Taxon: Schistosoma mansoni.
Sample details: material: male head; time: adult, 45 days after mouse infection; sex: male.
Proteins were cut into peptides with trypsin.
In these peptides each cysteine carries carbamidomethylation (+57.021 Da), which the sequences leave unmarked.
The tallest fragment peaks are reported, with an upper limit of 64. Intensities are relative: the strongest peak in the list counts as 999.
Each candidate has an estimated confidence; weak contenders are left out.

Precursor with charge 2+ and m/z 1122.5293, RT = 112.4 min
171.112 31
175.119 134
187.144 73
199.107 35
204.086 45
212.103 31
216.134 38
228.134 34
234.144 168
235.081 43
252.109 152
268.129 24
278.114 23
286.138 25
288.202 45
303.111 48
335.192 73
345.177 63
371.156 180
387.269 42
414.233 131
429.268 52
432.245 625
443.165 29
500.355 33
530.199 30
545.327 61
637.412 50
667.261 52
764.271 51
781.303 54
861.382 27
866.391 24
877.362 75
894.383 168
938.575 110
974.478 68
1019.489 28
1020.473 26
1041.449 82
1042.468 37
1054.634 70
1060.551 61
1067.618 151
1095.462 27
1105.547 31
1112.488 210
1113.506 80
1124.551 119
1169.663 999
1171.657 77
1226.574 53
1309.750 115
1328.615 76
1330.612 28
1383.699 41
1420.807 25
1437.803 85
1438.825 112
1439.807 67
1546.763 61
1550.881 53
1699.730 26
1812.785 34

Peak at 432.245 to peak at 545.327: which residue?
Subtraction gives 113.082, which matches the residue mass of leucine or isoleucine (L/I) (113.084).

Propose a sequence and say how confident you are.
HNHYDNIFALGDCAALPTSK - almost certain

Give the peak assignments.
y4 = 432.245 | b9 = 1112.488 | b3-H2O = 371.156 | b7 = 894.383 | y2 = 234.144 | b2 = 252.109 | y4-H2O = 414.233 | b8 = 1041.449 | b7-NH3 = 877.362 | y3 = 335.192 | y5 = 545.327 | b6 = 781.303 | b5 = 667.261 | b6-NH3 = 764.271 | int(CAA) = 303.111 | b2-NH3 = 235.081 | y2-H2O = 216.134 | int(PT) = 199.107 | int(NI) = 228.134 | int(LG) = 171.112 | int(NHYD) = 530.199 | y10 = 1019.489 | b9-NH3 = 1095.462 | b15 = 1699.730 | int(LGD) = 286.138 | a7 = 866.391